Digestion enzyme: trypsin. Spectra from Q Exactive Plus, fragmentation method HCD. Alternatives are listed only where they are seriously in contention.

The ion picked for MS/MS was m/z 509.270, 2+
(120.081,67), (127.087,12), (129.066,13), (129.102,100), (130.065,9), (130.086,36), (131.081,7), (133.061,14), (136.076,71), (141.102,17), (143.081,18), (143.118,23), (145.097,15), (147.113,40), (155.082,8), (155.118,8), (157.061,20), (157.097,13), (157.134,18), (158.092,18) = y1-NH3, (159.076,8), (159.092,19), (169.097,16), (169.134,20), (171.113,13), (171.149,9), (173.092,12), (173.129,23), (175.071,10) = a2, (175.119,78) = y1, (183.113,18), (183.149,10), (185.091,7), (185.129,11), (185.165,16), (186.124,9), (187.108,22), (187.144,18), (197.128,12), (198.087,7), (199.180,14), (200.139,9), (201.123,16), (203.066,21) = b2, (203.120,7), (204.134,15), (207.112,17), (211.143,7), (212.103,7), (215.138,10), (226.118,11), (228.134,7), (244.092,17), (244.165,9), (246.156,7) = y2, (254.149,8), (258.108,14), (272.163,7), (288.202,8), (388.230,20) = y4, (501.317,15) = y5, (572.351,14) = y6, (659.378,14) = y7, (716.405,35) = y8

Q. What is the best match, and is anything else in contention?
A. SDVGSAIAAAR
Confidence in the match: 99%

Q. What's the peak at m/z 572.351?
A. It is y6 at m/z 572.351: the last 6 residues (AIAAAR), charge 1+.

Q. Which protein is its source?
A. 2,3-bisphosphoglycerate-independent phosphoglycerate mutase (ACCUM_4462, A0A5S4EM03, Candidatus Accumulibacter), residues 28 to 38.